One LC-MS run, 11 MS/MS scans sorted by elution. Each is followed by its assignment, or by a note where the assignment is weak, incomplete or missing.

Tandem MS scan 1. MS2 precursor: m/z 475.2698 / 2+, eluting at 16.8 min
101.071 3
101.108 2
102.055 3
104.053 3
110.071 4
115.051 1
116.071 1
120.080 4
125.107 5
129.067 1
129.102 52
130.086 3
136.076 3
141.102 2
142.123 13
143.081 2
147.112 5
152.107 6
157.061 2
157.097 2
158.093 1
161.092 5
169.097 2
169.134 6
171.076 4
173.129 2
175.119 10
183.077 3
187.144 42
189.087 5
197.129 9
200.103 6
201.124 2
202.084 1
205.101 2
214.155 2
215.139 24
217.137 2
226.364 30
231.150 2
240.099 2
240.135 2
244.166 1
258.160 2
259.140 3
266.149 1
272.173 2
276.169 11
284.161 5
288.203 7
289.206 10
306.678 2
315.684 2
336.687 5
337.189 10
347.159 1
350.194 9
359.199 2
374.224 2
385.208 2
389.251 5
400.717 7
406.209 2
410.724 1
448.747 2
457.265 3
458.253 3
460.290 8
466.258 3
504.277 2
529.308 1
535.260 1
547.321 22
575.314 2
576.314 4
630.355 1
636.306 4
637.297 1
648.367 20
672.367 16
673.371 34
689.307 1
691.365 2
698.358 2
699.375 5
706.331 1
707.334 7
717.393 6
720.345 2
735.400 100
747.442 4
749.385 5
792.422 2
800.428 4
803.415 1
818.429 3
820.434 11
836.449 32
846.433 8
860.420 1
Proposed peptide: LTSTSAITR, very strong
Mods: none; Elemental formula: C39H72N12O15; Precursor mass error: +1.1 ppm; Bonds covered: 8 of 8; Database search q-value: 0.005
What each peak is: 735.40: y7 | 187.14: a2 | 836.45: y8 | 215.14: b2 | 547.32: y5 | 648.37: y6 | 276.17: y2 | 175.12: y1 | 197.13: b2-18 | 460.29: y4 | 717.39: y7-18 | 389.25: y3 | 284.16: b3-18 | 189.09: int TS | 161.09: int TS-28 | 171.08: int TS-18 | 259.14: y2-17 | 315.68: y6-18^2 | 359.20: y7-18^2 | 385.21: b4-18 | 258.16: y2-18 | 158.09: y1-17 | 630.36: y6-18 | 347.16: int STSA | 529.31: y5-18

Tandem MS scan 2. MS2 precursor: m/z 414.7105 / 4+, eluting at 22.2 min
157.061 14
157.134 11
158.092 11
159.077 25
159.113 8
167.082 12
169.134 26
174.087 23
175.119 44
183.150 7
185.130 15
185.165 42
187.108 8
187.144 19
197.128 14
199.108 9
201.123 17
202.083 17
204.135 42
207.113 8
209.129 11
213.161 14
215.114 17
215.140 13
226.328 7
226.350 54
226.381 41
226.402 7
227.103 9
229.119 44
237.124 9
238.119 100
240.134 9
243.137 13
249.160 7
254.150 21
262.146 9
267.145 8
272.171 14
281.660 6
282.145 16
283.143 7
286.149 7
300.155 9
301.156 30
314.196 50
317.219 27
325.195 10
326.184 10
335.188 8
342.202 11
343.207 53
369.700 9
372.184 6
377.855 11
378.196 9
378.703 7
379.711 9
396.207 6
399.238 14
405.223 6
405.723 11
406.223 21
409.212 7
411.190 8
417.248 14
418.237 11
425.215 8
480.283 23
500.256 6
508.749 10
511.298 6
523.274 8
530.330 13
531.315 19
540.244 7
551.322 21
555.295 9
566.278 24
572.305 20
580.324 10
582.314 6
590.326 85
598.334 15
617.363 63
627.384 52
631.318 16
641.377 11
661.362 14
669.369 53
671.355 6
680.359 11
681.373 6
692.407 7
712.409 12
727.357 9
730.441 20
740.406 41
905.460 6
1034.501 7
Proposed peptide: unknown

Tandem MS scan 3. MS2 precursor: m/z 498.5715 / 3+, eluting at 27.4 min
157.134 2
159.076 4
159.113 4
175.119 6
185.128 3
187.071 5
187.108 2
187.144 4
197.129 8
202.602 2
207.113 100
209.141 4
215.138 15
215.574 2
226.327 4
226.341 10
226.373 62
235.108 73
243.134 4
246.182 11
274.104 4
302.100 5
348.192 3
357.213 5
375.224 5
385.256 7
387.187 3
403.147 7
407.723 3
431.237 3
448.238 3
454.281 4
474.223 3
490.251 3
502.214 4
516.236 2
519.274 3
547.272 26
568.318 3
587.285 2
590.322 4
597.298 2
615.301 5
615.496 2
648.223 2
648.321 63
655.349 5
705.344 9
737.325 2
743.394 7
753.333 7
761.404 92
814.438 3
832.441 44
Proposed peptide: no peptide assigned

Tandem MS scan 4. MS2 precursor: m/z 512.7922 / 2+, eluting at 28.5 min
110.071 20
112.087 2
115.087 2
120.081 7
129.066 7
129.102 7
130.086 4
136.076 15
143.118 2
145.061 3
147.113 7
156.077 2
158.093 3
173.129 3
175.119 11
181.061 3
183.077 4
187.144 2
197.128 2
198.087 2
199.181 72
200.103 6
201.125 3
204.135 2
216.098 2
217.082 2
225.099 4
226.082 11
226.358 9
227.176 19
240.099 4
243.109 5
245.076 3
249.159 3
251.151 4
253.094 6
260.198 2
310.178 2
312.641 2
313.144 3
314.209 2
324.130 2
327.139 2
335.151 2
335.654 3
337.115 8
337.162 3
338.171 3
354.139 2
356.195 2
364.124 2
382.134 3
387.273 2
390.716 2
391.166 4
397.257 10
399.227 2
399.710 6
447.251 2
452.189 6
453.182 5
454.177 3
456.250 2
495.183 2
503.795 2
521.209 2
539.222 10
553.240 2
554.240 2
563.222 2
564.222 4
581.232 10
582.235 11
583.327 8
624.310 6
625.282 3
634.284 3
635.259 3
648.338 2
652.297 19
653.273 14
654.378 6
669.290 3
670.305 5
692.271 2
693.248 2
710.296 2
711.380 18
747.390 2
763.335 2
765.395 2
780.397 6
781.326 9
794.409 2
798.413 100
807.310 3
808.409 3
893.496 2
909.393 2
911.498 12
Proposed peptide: LLQADSHIK, weak
What each peak is: 798.41: y7 | 199.18: a2 | 110.07: Imm-H | 227.18: b2 | 911.50: y8 | 397.26: y3 | 129.10: y1-18 | 147.11: y1 | 780.40: y7-18 | 399.71: y7^2 | 200.10: int QA | 130.09: y1-17 | 251.15: int HI | 225.10: int SH | 456.25: y8^2 | 260.20: y2 | 765.40: b7 | 447.25: y8-18^2

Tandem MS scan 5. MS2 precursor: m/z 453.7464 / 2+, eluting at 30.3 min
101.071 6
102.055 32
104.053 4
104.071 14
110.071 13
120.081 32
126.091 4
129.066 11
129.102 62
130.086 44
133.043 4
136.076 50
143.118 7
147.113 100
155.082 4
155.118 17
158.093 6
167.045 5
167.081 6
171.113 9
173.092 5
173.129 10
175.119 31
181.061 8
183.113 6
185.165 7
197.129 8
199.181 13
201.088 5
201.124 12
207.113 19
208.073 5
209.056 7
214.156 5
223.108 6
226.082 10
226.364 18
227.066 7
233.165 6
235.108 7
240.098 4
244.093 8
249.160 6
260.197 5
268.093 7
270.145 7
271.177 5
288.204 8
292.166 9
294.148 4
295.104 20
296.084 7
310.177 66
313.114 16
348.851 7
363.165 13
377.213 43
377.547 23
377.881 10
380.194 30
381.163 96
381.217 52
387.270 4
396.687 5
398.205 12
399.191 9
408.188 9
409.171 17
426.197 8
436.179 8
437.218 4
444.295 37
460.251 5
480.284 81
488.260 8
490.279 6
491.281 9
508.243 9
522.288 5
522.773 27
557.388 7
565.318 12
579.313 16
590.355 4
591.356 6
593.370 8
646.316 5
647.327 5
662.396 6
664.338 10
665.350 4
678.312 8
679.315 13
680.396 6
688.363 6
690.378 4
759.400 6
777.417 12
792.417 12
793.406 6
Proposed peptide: none found

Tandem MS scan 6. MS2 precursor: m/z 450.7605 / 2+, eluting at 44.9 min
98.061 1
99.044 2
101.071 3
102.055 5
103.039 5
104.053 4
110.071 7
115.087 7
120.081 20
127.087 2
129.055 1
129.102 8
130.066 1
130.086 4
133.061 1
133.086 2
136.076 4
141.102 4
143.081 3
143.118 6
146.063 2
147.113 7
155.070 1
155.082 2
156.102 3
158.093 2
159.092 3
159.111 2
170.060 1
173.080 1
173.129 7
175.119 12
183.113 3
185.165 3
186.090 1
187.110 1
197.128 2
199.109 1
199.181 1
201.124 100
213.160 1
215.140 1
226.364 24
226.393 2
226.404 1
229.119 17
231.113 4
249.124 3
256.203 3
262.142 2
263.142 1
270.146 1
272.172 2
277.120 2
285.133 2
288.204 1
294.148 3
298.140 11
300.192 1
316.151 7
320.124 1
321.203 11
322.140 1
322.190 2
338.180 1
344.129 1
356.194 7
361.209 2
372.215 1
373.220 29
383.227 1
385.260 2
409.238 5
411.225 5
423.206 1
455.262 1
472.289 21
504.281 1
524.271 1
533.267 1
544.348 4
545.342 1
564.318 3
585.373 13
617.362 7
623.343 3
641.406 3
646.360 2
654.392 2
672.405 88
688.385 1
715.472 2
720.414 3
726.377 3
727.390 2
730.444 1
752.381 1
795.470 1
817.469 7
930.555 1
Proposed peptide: DISLVPTR, strong
Mods: none; Elemental formula: C39H69N11O13; Precursor mass error: -1.3 ppm; Bonds covered: 5 of 7; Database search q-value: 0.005
What each peak is: 201.12: a2 | 672.41: y6 | 373.22: y3 | 472.29: y4 | 229.12: b2 | 585.37: y5 | 175.12: y1 | 298.14: b3-18 | 356.19: y3-17 | 316.15: b3 | 411.23: b4-18 | 185.17: int LV-28 | 654.39: y6-18 | 158.09: y1-17 | 197.13: int VP | 300.19: int SLV | 213.16: int LV | 199.11: int PT | 455.26: y4-17

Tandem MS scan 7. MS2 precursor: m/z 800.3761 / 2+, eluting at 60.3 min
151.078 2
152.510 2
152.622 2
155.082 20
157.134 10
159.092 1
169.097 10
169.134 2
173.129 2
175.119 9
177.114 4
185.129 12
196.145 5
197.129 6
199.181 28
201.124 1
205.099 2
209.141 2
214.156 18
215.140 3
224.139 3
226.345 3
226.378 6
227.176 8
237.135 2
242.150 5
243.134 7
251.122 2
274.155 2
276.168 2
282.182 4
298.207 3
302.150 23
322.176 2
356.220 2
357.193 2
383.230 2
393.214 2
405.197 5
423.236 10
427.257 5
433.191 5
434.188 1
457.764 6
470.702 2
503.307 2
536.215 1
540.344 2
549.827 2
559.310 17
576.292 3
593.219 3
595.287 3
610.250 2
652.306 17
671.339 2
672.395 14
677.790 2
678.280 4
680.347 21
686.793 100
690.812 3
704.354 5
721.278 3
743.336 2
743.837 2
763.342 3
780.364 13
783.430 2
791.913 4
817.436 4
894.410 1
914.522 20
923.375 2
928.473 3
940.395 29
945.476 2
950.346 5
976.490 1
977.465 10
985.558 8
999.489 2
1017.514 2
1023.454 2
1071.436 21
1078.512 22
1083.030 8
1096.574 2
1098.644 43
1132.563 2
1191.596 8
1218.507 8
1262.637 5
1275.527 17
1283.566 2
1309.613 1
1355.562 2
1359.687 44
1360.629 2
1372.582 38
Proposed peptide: unassigned
Several fragments fit a peptide of similar m/z: IIPGFMC[Carbamidomethyl]QGGDFTR (2+), giving 175.12: y1 | 227.18: b2 | 276.17: y2 | 423.24: y3 | 595.29: y5 | 652.31: y6 | 780.36: y7 | 940.40: y8 | 1071.44: y9 | 1218.51: y10 | 1275.53: y11 | 1372.58: y12

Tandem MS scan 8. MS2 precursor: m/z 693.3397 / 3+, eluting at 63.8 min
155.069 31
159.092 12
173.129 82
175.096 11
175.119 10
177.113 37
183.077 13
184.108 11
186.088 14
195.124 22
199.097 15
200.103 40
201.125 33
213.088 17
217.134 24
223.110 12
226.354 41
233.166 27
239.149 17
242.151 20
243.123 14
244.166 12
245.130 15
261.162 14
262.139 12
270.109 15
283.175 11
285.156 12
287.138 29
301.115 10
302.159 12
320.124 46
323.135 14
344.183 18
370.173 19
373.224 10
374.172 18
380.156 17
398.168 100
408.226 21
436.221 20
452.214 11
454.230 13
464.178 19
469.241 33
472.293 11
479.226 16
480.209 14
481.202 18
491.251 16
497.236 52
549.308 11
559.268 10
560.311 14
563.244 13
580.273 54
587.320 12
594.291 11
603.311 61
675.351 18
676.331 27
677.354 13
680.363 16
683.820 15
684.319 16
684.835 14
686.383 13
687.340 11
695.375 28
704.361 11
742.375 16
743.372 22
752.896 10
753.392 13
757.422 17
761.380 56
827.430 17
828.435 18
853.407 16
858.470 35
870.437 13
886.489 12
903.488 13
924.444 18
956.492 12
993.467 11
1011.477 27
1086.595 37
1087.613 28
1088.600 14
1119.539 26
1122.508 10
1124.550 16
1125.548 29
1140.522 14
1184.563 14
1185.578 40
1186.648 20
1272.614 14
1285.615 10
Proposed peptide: unassigned

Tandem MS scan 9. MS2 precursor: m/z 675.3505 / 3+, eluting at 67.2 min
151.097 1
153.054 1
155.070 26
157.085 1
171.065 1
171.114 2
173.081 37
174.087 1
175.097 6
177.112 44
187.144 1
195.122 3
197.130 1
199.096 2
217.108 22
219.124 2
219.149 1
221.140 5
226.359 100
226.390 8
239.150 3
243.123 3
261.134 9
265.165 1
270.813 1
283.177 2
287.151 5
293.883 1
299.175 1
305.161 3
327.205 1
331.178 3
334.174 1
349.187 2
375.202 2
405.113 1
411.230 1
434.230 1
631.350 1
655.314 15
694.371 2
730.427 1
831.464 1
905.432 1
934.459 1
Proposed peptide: unknown

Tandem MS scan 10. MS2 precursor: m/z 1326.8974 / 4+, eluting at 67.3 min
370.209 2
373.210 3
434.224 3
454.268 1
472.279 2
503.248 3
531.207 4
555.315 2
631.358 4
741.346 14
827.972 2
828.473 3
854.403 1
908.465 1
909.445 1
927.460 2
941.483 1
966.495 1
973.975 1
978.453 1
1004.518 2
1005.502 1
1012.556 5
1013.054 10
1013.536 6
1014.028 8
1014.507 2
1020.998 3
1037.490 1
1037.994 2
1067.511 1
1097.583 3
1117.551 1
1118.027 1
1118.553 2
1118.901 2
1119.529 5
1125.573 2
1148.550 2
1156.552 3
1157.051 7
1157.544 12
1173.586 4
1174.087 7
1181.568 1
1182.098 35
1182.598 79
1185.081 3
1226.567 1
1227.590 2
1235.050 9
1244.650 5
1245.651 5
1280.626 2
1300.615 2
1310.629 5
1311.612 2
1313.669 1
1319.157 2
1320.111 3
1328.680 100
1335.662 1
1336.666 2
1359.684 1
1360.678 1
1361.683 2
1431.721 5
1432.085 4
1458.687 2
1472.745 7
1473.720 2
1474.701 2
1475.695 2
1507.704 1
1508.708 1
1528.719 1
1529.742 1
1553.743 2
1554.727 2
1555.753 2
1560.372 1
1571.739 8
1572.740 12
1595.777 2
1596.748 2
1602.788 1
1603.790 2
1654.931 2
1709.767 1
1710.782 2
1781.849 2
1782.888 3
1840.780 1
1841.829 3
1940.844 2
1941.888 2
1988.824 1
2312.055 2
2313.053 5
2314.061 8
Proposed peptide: unassigned

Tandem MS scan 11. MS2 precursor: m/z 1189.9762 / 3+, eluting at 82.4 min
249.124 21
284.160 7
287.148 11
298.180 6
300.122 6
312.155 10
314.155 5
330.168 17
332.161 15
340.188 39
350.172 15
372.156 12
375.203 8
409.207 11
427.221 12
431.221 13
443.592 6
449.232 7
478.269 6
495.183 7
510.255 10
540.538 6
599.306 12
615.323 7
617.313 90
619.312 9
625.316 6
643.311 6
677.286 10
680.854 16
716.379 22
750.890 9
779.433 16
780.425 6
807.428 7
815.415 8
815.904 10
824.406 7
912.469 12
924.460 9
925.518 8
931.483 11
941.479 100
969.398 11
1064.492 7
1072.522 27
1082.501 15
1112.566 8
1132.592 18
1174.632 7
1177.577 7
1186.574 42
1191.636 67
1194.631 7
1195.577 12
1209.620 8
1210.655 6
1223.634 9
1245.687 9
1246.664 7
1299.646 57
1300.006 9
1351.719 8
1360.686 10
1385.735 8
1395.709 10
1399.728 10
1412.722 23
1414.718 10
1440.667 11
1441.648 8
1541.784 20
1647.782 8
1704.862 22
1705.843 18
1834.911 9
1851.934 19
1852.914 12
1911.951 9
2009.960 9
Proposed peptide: not identified

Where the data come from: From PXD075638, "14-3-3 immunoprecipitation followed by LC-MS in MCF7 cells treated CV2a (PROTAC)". The sample originates from Homo sapiens. The sample: strain: MCF7; material: cells; extract: pan-14-3-3 immunoprecipitation. The peptides result from digestion with trypsin. Which instrument and fragmentation? Orbitrap Exploris 480 and HCD.